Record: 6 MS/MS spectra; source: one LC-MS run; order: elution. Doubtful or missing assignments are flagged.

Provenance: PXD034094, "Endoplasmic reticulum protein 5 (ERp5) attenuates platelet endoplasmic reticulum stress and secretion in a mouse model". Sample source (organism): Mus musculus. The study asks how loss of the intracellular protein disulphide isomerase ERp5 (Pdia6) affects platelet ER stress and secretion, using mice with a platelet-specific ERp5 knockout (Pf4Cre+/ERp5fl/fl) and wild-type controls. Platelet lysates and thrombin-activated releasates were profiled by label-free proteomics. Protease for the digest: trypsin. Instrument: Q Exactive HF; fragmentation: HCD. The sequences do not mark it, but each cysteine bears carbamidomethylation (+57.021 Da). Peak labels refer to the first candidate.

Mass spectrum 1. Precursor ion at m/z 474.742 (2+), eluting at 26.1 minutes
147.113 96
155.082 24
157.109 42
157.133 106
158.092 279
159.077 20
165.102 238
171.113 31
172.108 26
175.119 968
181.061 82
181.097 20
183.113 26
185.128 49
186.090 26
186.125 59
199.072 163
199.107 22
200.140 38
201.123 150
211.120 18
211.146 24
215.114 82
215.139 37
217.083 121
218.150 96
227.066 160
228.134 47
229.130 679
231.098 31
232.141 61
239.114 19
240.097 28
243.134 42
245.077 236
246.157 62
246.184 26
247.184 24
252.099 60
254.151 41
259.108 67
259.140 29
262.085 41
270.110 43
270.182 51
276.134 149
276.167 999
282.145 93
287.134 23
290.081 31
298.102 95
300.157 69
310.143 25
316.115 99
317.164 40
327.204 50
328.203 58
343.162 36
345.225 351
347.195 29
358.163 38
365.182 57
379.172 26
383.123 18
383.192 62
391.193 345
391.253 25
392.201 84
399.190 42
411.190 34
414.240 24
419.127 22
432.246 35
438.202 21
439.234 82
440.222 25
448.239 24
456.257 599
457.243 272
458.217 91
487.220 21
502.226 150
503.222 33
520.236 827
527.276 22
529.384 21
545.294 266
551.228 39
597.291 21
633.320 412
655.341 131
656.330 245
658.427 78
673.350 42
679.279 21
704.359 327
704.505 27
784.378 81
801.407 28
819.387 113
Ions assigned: 147.113 y1+ | 218.150 y2+ | 347.195 y3+ | 448.239 y4+ | 545.294 y5+ | 673.350 y6+ | 801.407 y7+ | 276.134 b2+ | 200.140 y2-H2O+ | 201.123 y2-NH3+ | 527.276 y5-H2O+ | 655.341 y6-H2O+ | 656.330 y6-NH3+ | 392.201 y7-H2O++ | 259.108 b2-NH3+
Likeliest peptide: FQQPTEAK (confidence 0.90)
Order not fixed by the main ion series: none

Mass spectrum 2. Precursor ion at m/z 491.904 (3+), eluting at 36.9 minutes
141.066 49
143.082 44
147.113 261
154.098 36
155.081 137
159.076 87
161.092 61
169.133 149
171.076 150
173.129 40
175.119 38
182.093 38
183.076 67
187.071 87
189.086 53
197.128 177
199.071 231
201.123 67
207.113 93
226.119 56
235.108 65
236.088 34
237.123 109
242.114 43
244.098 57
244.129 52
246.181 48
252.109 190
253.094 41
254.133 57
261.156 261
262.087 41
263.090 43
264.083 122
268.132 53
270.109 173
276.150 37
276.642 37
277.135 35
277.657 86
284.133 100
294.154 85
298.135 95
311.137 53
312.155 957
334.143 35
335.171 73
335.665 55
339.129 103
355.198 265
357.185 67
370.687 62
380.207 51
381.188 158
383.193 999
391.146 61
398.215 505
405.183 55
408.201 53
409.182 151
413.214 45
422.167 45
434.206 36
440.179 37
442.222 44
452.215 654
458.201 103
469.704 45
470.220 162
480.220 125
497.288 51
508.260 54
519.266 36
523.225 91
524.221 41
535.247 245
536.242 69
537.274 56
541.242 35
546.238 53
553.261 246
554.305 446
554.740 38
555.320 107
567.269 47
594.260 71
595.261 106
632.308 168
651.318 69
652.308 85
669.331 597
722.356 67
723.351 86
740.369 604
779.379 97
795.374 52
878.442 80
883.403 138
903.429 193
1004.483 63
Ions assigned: 147.113 y1+ | 261.156 y2+ | 398.215 y3+ | 497.288 y4+ | 554.305 y5+ | 277.657 y5++ | 669.331 y6+ | 335.171 y6++ | 740.369 y7+ | 370.687 y7++ | 903.429 y8+ | 452.215 y8++ | 1004.483 y9+ | 197.128 b2+ | 312.155 b3+ | 383.193 b4+ | 470.220 b5+ | 244.129 y2-NH3+ | 380.207 y3-H2O+ | 381.188 y3-NH3+ | 537.274 y5-NH3+ | 651.318 y6-H2O+ | 652.308 y6-NH3+ | 722.356 y7-H2O+ | 553.261 b6-H2O+ | 169.133 a2+ | 355.198 a4+ | 141.066 internal AS-H2O | 159.076 internal AS | 161.092 internal ST-CO | 171.076 internal ST-H2O | 187.071 internal DA | 189.086 internal ST | 207.113 internal YA-CO | 235.108 internal YA | 252.109 internal HN | 294.154 internal GVH | 408.201 internal GVHN | 409.182 internal DGVH
Likeliest peptide: (+26)-LGDASTYADGVHNK (confidence 0.90)
Order not fixed by the main ion series: L1-G2

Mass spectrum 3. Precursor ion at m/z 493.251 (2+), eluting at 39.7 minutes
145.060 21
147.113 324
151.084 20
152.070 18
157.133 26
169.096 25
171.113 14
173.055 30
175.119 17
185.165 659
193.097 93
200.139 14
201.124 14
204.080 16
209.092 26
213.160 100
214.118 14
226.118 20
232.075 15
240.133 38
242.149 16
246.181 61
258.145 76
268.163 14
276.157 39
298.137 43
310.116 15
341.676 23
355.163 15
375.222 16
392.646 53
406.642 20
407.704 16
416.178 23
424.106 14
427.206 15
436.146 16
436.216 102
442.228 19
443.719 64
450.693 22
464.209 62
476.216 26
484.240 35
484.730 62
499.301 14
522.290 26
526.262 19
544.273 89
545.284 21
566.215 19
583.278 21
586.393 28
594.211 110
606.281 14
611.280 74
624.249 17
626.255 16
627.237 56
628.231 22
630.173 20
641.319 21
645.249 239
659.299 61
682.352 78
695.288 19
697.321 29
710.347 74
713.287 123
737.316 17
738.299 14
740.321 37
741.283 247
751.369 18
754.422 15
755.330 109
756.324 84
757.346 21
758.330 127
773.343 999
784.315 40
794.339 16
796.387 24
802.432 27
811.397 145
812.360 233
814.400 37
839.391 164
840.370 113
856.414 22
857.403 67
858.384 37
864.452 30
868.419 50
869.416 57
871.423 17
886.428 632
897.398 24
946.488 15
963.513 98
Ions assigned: 147.113 y1+ | 276.157 y2+ | 375.222 y3+ | 522.290 y4+ | 659.299 y5+ | 773.343 y6+ | 886.428 y7+ | 443.719 y7++ | 213.160 b2+ | 464.209 b4+ | 611.280 b5+ | 710.347 b6+ | 839.391 b7+ | 258.145 y2-H2O+ | 755.330 y6-H2O+ | 756.324 y6-NH3+ | 868.419 y7-H2O+ | 185.165 a2+ | 436.216 a4+ | 682.352 a6+ | 811.397 a7+ | 484.240 prec-H2O++
Likeliest peptide: VINDFVEK plus a sodium ion in place of a proton (+21.982 Da), site not determined (confidence 0.90)

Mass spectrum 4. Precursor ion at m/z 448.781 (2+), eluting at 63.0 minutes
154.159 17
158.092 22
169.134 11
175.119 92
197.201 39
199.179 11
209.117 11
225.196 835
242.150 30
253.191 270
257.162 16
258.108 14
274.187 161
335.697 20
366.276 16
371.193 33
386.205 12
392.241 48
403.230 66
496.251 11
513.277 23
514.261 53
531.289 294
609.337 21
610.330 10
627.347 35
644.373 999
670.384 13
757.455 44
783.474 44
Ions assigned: 175.119 y1+ | 274.187 y2+ | 403.230 y3+ | 531.289 y4+ | 644.373 y5+ | 757.455 y6+ | 253.191 b2+ | 366.276 b3+ | 158.092 y1-NH3+ | 257.162 y2-NH3+ | 386.205 y3-NH3+ | 513.277 y4-H2O+ | 514.261 y4-NH3+ | 627.347 y5-NH3+ | 225.196 a2+ | 242.150 internal LQ | 258.108 internal QE | 371.193 internal LQE
Likeliest peptide: (+26)-LLLQEVR (confidence 0.75)

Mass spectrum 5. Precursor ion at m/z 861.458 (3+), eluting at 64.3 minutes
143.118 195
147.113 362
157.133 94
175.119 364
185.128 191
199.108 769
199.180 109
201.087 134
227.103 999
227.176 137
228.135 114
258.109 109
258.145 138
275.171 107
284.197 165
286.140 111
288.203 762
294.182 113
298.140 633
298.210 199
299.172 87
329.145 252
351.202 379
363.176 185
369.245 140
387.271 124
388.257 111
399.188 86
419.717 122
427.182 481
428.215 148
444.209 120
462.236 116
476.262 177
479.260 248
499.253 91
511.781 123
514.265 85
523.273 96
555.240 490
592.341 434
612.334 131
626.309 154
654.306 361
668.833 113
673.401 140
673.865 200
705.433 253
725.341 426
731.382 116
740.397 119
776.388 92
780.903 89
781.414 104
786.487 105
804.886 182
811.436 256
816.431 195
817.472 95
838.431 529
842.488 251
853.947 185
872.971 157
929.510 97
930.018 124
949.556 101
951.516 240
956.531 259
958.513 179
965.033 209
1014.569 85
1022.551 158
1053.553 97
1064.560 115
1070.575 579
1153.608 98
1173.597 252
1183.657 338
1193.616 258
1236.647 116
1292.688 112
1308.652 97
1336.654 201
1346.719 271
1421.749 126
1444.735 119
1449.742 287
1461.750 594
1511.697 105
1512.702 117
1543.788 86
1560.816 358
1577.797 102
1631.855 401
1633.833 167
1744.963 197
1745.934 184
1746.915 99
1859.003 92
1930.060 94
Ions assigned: 147.113 y1+ | 294.182 y2+ | 351.202 y3+ | 479.260 y4+ | 592.341 y5+ | 705.433 y6+ | 842.488 y7+ | 956.531 y8+ | 1070.575 y9+ | 1183.657 y10+ | 1346.719 y11+ | 673.865 y11++ | 1461.750 y12+ | 731.382 y12++ | 1560.816 y13+ | 1631.855 y14+ | 816.431 y14++ | 872.971 y15++ | 929.510 y16++ | 965.033 y17++ | 1014.569 y18++ | 227.103 b2+ | 298.140 b3+ | 427.182 b4+ | 555.240 b5+ | 654.306 b6+ | 725.341 b7+ | 838.431 b8+ | 951.516 b9+ | 1022.551 b10+ | 1236.647 b12+ | 462.236 y4-NH3+ | 1053.553 y9-NH3+ | 1543.788 y13-NH3+ | 199.108 a2+ | 399.188 a4+ | 157.133 internal AL-CO | 185.128 internal AL | 199.180 internal LL-CO | 201.087 internal EA | 227.176 internal LL | 228.135 internal QV | 258.109 internal EQ | 284.197 internal VAL | 286.140 internal AVD | 298.210 internal ALL | 299.172 internal QVA | 329.145 internal AEQ | 428.215 internal AEQV | 930.018 y16++ iso1
Likeliest peptide: PEAEQVALLAVDYLNNHLLQGFK (confidence 0.99)
Order not fixed by the main ion series: P1-E2

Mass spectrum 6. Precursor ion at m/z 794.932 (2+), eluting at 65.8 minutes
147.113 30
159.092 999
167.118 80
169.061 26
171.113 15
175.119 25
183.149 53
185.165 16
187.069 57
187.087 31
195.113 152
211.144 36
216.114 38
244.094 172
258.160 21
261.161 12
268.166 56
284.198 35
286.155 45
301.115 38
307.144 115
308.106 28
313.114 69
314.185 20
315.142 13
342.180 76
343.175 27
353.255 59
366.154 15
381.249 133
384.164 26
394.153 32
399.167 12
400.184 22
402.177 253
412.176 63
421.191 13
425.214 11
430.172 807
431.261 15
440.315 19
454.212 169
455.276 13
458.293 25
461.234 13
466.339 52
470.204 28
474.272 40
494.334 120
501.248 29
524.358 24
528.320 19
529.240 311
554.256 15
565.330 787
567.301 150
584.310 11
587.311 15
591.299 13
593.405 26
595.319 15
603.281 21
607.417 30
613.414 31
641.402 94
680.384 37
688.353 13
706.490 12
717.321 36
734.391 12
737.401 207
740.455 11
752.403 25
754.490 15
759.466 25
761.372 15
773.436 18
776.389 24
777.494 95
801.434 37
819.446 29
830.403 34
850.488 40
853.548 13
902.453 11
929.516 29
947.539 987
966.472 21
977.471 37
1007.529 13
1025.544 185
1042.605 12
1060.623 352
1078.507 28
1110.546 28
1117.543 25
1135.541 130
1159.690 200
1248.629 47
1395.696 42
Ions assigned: 147.113 y1+ | 307.144 y2+ | 454.212 y3+ | 567.301 y4+ | 680.384 y5+ | 737.401 y6+ | 850.488 y7+ | 947.539 y8+ | 474.272 y8++ | 1060.623 y9+ | 1159.690 y10+ | 187.069 b2+ | 244.094 b3+ | 430.172 b4+ | 529.240 b5+ | 169.061 b2-H2O+ | 402.177 a4+ | 501.248 a5+ | 171.113 internal IG | 183.149 internal IP-CO | 211.144 internal IP | 258.160 internal WV-CO | 261.161 internal LF | 268.166 internal PIG | 284.198 internal IGL | 286.155 internal WV | 308.106 internal FC | 343.175 internal GWV | 381.249 internal IPIG | 421.191 internal LFC | 494.334 internal PIGLL | 641.402 internal PIGLLF | 159.092 immonium W
Likeliest peptide: (fo)-SAGWVIPIGLLFCK (confidence 0.90)
Order not fixed by the main ion series: S1-A2